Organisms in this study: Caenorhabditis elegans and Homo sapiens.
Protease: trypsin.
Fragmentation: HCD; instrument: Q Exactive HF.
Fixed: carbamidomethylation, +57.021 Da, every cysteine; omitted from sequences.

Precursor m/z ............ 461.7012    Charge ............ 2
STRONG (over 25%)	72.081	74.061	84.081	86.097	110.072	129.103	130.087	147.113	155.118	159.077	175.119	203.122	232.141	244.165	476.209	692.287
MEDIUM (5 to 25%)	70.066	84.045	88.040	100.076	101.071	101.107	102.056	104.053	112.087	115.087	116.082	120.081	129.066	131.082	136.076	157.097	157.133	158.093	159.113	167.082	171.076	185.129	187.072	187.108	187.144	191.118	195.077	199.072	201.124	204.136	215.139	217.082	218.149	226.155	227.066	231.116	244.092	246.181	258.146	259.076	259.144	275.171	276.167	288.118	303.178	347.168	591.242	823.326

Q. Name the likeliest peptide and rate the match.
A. VMTDEN(deam)GR, very strong

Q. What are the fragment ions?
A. imm. V at 72.081, a2 at 203.122, y6 at 692.287, y2 at 232.141, y1 at 175.119, imm. T at 74.061, y4 at 476.209, imm. M at 104.053, imm. E at 102.056, imm. E-18 at 84.045, y5 at 591.242, y7 at 823.326, y3 at 347.168, b2 at 231.116, y1-17 at 158.093, imm. R-17 at 112.087, imm. D at 88.040

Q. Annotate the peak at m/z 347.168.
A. The signal at m/z 347.168 is annotated y3: the last 3 residues (NGR), charge 1+.

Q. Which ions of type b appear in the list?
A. b2.

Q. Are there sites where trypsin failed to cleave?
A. No missed cleavages.

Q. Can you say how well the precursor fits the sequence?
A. From the calculated m/z, 461.7004, an error of +1.8 ppm follows.